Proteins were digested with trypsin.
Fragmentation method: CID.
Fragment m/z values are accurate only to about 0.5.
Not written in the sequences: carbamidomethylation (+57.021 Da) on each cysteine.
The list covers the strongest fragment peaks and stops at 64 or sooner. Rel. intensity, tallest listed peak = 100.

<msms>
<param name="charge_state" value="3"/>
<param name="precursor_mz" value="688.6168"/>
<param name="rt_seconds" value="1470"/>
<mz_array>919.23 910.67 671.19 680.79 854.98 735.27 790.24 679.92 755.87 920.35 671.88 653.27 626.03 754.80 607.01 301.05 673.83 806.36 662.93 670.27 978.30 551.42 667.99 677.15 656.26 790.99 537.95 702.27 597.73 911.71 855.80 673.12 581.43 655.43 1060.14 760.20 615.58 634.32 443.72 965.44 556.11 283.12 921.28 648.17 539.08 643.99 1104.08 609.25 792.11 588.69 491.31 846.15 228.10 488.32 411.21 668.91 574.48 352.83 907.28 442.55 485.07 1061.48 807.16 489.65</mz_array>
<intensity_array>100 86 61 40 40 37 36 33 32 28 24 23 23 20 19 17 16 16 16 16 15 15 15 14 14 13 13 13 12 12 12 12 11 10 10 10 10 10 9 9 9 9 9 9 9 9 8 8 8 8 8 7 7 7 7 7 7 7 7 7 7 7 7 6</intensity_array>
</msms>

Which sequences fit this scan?
VQQEAYDEDDDMHGGAQR
Estimated confidence: near certain, 99%

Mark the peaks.
919.23 -> y16^2 | 854.98 -> y15^2 | 790.24 -> y14^2 | 754.80 -> y13^2 | 806.36 -> a7 | 551.42 -> y10^2 | 702.27 -> b6-NH3 | 597.73 -> b10^2 | 556.11 -> b5 | 228.10 -> b2 | 488.32 -> y5 | 411.21 -> y11^3 | 1061.48 -> b9-NH3

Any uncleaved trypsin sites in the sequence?
No site was missed.

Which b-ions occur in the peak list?
b2, b5 and b10.